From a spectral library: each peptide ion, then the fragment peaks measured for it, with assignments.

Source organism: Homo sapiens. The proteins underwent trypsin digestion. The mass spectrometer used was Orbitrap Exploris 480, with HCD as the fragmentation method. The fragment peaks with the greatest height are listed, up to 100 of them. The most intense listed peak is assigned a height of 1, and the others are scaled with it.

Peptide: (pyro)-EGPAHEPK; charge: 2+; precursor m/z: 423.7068
110.071=0.435 = imm. H
120.080=0.178
120.090=0.024
122.307=0.015
127.085=0.014
129.102=0.582 = y1-H2O+
130.086=0.378 = y1-NH3+
141.065=0.032 = a2+
141.102=0.028 = int(PA-CO)
147.112=1.000 = y1+
159.076=0.023
169.060=0.042 = b2+
169.097=0.019 = int(PA)
186.090=0.026
209.102=0.049 = int(AH)
209.126=0.020
226.154=0.156 = y2-H2O+
227.136=0.016 = y2-NH3+
239.113=0.045 = int(HE-CO)
240.133=0.045
243.628=0.016
244.164=0.834 = y2+
249.096=0.046 = int(HE-H2O)
249.123=0.327
255.636=0.057 = y4++
258.144=0.174
266.112=0.324 = b3+
266.631=0.014
267.108=0.346 = int(HE)
276.153=0.205
277.117=0.171
283.676=0.015
306.156=0.025 = int(PAH)
309.155=0.039
310.172=0.029
310.915=0.013
319.141=0.016 = b4-H2O+
321.671=0.014
330.676=0.032 = y6-H2O++
337.189=0.014
338.145=0.104 = int(AHE)
339.680=0.130 = y6++
346.149=0.036
355.196=0.329 = y3-H2O+
366.139=0.019
368.190=0.056 = y7++
373.204=0.048 = y3+
387.203=0.021
414.701=0.029 = parent-H2O++
435.196=0.070 = int(PAHE)
439.651=0.013
446.212=0.479 = a5+
474.206=0.606 = b5+
491.743=0.014
492.215=0.016
510.263=0.173 = y4+
575.253=0.192 = a6+
581.304=0.140 = y5+
585.234=0.020 = b6-H2O+
603.248=0.583 = b6+
610.631=0.014
631.387=0.021
678.360=0.022 = y6+
678.963=0.014
700.303=0.099 = b7+
718.310=0.057
ID confidence: high, 90%